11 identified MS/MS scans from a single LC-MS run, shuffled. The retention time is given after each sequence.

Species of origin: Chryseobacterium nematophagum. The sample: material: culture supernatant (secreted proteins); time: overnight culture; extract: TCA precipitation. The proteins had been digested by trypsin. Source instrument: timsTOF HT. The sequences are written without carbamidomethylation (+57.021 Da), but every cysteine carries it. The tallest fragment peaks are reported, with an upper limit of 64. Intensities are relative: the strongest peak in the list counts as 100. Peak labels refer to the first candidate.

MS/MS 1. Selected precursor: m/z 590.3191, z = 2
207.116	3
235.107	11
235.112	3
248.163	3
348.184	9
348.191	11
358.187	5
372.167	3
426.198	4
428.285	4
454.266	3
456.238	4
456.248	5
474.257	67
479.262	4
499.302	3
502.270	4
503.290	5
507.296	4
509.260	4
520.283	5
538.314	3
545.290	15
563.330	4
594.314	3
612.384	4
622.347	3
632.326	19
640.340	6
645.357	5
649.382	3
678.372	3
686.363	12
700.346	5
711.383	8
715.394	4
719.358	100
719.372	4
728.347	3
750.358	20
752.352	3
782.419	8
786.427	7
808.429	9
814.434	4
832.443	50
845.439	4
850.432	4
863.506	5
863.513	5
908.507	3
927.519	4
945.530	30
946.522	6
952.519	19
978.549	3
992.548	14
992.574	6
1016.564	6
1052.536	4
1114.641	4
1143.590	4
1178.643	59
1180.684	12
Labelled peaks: y2 +TK at 248.163; y4 +PE at 474.257; y5 +A at 545.290; y6 +S at 632.326; y7 +S at 719.358; y8 +L at 832.443; y9 +L at 945.530; y10 +A at 1016.564; b2 +YA at 235.107; b3 +L at 348.191; y4-H2O at 456.248; y8-H2O at 814.434; y9-H2O at 927.519; a2 at 207.116
Suggested sequence: YALLSSAPETK
Certainty: high, 99%
Alternative assignments: nothing close
tR = 32.0 min

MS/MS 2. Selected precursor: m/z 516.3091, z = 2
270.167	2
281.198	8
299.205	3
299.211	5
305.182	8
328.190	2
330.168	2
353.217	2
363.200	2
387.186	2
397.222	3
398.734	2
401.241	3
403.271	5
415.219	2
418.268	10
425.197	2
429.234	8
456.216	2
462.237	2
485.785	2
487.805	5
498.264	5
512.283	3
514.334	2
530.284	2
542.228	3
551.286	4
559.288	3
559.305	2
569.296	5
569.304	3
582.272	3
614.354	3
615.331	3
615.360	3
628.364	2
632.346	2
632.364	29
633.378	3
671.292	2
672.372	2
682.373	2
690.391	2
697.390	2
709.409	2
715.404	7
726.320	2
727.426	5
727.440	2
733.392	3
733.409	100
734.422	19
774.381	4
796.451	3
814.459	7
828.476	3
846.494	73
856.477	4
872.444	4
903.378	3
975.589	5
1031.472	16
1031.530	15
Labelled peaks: y3 +SAK at 305.182; y4 +L at 418.268; y6 +DV at 632.364; y7 +T at 733.409; y8 +I at 846.494; y9^2+ +K at 487.805; b3 +GKI at 299.205; b6 +TDV at 614.354; b7 +L at 727.440; b8 +S at 814.459; y4-NH3 at 401.241; y6-NH3 at 615.331; y7-H2O at 715.404; y8-H2O at 828.476; b3-H2O at 281.198; b5-NH3 at 498.264; b8-H2O at 796.451; b8-H2O^2+ at 398.734; int(DVL) at 328.190; int(ITD) at 330.168; int(DVLS) at 415.219; int(ITDV) at 429.234
Suggested sequence: GKITDVLSAK
Certainty: high, 99%
Alternative assignments: nothing close
tR = 28.7 min

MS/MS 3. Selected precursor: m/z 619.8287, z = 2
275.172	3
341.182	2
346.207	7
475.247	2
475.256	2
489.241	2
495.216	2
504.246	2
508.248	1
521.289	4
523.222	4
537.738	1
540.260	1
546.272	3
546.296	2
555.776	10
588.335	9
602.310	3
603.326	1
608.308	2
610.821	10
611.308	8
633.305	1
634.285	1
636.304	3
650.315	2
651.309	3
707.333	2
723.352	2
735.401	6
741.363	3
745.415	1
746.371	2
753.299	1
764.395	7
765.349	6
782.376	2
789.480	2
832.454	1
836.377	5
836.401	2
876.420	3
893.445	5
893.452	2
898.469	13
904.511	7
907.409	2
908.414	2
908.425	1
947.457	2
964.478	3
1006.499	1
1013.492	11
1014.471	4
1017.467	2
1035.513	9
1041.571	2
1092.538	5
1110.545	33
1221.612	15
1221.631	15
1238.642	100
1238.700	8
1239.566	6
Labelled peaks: y3 +AGK at 275.172; y4 +A at 346.207; y5 +E at 475.247; y6 +L at 588.335; y7 +F at 735.401; y8 +Y at 898.469; y9 +D at 1013.492; y10 +P at 1110.545; y10^2+ at 555.776; b3 +KPD at 341.182; b4 +Y at 504.246; b5 +F at 651.309; b6 +L at 764.395; b7 +E at 893.445; b8 +A at 964.478; b9 +A at 1035.513; b10 +G at 1092.538; b5-H2O at 633.305; b5-NH3 at 634.285; b7-NH3 at 876.420; b8-NH3 at 947.457; p-H2O^2+ at 610.821; p-NH3^2+ at 611.308; p at 1238.642; int(PDYF) at 523.222; int(PDYFL) at 636.304; int(PDYFLE) at 765.349
Suggested sequence: KPDYFLEAAGK
Certainty: high, 99%
Alternative assignments: nothing close
tR = 29.9 min

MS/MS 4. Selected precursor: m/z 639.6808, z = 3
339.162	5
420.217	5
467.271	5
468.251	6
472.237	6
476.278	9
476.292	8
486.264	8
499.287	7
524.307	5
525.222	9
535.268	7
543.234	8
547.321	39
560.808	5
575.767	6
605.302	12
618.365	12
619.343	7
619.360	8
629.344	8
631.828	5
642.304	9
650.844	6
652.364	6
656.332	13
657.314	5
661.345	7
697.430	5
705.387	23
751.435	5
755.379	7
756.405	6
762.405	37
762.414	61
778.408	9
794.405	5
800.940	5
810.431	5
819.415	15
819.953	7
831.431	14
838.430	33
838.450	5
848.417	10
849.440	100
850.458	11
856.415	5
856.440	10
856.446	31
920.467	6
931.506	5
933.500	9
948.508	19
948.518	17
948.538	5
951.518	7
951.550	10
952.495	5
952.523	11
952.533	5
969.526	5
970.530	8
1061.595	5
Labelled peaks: y4 at 476.278; y5 +A at 547.321; y6 +A at 618.365; y7 +S at 705.387; y8 +G at 762.414; y9 +S at 849.440; y10 +V at 948.508; y11 +L at 1061.595; b6 at 543.234; b7 +I at 656.332; b8 +V at 755.379; b9 +T at 856.440; b10 +L at 969.526; y9-H2O at 831.431; y17-NH3^2+ at 800.940; b4-H2O at 339.162; b6-H2O at 525.222; b9-H2O at 838.430; b10-H2O at 951.518
Suggested sequence: EGLGGEIVTLVSGSAALSTR
Certainty: high, 99%
Alternative assignments: nothing close
tR = 68.7 min

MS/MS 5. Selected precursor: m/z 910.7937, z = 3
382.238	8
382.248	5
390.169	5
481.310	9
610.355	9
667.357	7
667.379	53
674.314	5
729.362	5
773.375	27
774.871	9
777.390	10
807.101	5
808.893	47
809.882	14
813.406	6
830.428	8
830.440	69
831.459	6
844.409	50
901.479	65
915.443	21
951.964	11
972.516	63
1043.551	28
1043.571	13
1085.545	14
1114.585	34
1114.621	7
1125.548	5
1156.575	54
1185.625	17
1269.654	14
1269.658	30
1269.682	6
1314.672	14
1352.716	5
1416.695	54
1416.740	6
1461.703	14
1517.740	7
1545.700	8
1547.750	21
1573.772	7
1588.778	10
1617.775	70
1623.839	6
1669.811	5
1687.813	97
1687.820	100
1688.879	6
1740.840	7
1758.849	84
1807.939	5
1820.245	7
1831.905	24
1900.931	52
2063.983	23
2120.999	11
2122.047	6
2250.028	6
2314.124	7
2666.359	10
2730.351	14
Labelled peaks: y3 +IHI at 382.248; y4 +V at 481.310; y5 +E at 610.355; y6 +G at 667.379; y7 +Y at 830.440; y8 +A at 901.479; y9 +A at 972.516; y10 +A at 1043.551; y11 +A at 1114.585; y12 +A at 1185.625; y13 +E at 1314.672; y14 +M(+15.99) at 1461.703; b10 at 1085.545; b11 +A at 1156.575; b12 +I at 1269.658; b13 +M(+15.99) at 1416.695; b14^2+ +E at 773.375; b15^2+ +A at 808.893; b16 +A at 1687.813; b16^2+ at 844.409; b17 +A at 1758.849; b18^2+ +A at 915.443; b19 +A at 1900.931; b20 +Y at 2063.983; b21 +G at 2120.999; b22 +E at 2250.028; b16-H2O at 1669.811; b17-H2O at 1740.840; p at 2730.351; int(IM(+15.99)E) at 390.169
Suggested sequence: SIHPHPTVSEAIM(+15.99)EAAAAAYGEVIHI
Certainty: high, 99%
Alternative assignments: nothing close
tR = 68.7 min

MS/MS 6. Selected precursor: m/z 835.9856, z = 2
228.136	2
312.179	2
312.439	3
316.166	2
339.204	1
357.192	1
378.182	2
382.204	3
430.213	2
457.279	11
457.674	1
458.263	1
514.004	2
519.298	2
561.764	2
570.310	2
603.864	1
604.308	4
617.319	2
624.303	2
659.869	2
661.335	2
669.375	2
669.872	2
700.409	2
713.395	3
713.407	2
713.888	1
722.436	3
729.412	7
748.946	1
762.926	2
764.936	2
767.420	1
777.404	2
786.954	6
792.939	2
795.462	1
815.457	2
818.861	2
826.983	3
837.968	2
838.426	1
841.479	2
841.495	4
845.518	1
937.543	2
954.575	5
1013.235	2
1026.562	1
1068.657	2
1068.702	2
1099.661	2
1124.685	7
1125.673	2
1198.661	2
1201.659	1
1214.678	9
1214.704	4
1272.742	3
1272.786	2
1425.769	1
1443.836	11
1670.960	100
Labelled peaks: y4 at 457.279; y7 +LRD at 841.495; y8 +I at 954.575; y10 +GI at 1124.685; y13 +TAF at 1443.836; b2 +VQ at 228.136; b6 at 604.308; b10 at 1099.661; b11 +D at 1214.678; b13 +PN at 1425.769; b13^2+ at 713.395; b14^2+ +V at 762.926; y8-NH3 at 937.543; y13-H2O^2+ at 713.407; b4-H2O at 382.204; p-H2O^2+ at 826.983; p at 1670.960
Suggested sequence: VQTAFGIILRDPNVK
Certainty: high, 99%
Alternative assignments: nothing close
tR = 43.3 min

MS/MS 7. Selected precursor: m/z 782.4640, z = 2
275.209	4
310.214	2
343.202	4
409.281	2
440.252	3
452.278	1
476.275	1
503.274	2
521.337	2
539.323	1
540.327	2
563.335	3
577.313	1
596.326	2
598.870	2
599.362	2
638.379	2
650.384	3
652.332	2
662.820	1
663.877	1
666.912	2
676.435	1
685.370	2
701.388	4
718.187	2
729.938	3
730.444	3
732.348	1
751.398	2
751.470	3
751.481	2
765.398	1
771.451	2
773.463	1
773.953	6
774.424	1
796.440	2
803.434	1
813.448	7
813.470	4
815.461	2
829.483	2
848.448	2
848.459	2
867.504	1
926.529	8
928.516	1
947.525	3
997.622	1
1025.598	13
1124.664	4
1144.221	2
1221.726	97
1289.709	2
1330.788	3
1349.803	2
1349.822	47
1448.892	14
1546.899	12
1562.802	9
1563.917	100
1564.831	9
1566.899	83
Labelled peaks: y2 +KK at 275.209; y4 +FV at 521.337; y5 +E at 650.384; y6 +Y at 813.448; y7 +L at 926.529; y8 +V at 1025.598; y9 +V at 1124.664; y10 +P at 1221.726; y11 +K at 1349.822; y12 +V at 1448.892; b3 +DVK at 343.202; b4 +P at 440.252; b5 +V at 539.323; b6 +V at 638.379; b7 +L at 751.470; b11 at 1289.709; y6-NH3 at 796.440; y11-NH3^2+ at 666.912; p-H2O^2+ at 773.463; p-NH3^2+ at 773.953; p at 1563.917; int(PVVL) at 409.281; int(PVVLYE) at 701.388
Suggested sequence: DVKPVVLYEFVKK
Certainty: high, 99%
Alternative assignments: nothing close
tR = 41.3 min

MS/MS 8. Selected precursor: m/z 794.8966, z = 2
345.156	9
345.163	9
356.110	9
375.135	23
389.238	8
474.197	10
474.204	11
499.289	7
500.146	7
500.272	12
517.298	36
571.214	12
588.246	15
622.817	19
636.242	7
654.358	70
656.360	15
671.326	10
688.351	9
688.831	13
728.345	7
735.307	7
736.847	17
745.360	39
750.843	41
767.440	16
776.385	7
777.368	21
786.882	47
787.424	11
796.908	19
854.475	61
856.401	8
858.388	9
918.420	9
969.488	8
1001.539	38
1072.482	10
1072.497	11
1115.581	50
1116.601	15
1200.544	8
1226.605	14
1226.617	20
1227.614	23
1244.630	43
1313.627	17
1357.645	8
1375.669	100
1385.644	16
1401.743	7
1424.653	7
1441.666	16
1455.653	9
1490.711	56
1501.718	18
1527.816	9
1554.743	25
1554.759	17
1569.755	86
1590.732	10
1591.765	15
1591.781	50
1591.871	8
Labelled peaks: y3 +IEK at 389.238; y4 +Q at 517.298; y5 +H at 654.358; y6 +L at 767.440; y7 +S at 854.475; y8 +F at 1001.539; y9 +N at 1115.581; y10 +E at 1244.630; y10^2+ at 622.817; y11 +M at 1375.669; y12^2+ +N at 745.360; b3 +VNM at 345.156; b4 +E at 474.204; b5 +N at 588.246; b6 +F at 735.307; b9 +SLH at 1072.482; b10 +Q at 1200.544; b11 +I at 1313.627; y4-H2O at 499.289; y4-NH3 at 500.272; y10-H2O at 1226.617; y10-NH3 at 1227.614; y11-H2O at 1357.645; y12-NH3^2+ at 736.847; b5-NH3 at 571.214; b12-H2O at 1424.653; int(NME) at 375.135
Suggested sequence: VNMENFSLHQIEK
Certainty: high, 99%
Alternative assignments: nothing close
tR = 36.1 min

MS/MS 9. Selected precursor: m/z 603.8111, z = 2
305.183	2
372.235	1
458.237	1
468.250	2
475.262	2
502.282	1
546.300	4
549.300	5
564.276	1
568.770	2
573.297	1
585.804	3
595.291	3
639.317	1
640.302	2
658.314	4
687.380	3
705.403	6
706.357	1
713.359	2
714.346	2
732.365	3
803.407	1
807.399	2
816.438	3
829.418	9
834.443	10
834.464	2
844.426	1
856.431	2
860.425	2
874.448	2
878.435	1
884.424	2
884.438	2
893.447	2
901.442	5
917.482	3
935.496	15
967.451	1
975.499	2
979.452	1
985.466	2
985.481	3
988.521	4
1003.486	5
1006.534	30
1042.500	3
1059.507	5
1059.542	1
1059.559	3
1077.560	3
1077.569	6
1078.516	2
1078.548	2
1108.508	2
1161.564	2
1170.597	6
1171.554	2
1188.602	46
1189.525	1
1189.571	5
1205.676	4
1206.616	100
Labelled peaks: y3 +TGK at 305.183; y5 +PF at 549.300; y6 +R at 705.403; y7 +E at 834.443; y8 +T at 935.496; y8^2+ at 468.250; y9 +A at 1006.534; y10 +A at 1077.569; b6 at 658.314; b9 +PFT at 1003.486; y7-H2O at 816.438; y8-H2O at 917.482; y9-H2O at 988.521; y10-H2O at 1059.559; b6-H2O at 640.302; b8-H2O at 884.424; b9-H2O at 985.481; b10-H2O at 1042.500; p-NH3^2+ at 595.291; p at 1206.616; int(ATER) at 458.237
Suggested sequence: EAATERPFTGK
Certainty: high, 99%
Alternative assignments: nothing close
tR = 19.6 min

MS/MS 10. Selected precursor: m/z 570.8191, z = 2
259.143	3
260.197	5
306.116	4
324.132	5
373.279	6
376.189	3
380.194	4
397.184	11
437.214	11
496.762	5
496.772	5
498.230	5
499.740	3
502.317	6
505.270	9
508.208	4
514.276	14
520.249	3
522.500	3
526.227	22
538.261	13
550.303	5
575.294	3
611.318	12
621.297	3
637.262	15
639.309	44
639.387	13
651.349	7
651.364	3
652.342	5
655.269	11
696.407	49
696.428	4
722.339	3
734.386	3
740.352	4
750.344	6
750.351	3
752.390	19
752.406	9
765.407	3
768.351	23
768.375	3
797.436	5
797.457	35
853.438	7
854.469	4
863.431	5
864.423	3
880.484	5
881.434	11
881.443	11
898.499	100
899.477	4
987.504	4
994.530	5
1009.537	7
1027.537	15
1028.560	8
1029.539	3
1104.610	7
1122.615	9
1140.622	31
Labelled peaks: y2 +IK at 260.197; y3 +I at 373.279; y4 +E at 502.317; y5 +H at 639.387; y6 +G at 696.407; y7 +T at 797.457; y8 +T at 898.499; y9 +E at 1027.537; y9^2+ at 514.276; b6 at 639.309; b7 +E at 768.351; b8 +I at 881.434; b9 +I at 994.530; y8-H2O at 880.484; y9-H2O at 1009.537; y9-H2O^2+ at 505.270; b6-H2O at 621.297; b7-H2O at 750.344; b8-H2O at 863.431; a6 at 611.318; a7 at 740.352; a8 at 853.438; p at 1140.622; int(GHE) at 324.132; int(HEI) at 380.194; int(TTGH) at 397.184; int(GHEI) at 437.214
Suggested sequence: LETTGHEIIK
Certainty: high, 99%
Alternative assignments: nothing close
tR = 20.5 min

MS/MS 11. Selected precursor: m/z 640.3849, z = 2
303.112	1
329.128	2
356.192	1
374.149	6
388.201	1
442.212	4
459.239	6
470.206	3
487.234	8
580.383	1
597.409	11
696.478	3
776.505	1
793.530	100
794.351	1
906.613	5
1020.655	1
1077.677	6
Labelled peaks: y5 at 597.409; y6 +V at 696.478; y7 +P at 793.530; y8 +I at 906.613; y9 +N at 1020.655; y10 +G at 1077.677; b4 at 374.149; b5 +I at 487.234; y5-NH3 at 580.383; y7-NH3 at 776.505; b5-NH3 at 470.206; a5 at 459.239; int(MGN) at 303.112
Suggested sequence: AMGNIPVPIIVR
Certainty: high, 99%
Alternative assignments: nothing close
tR = 49.5 min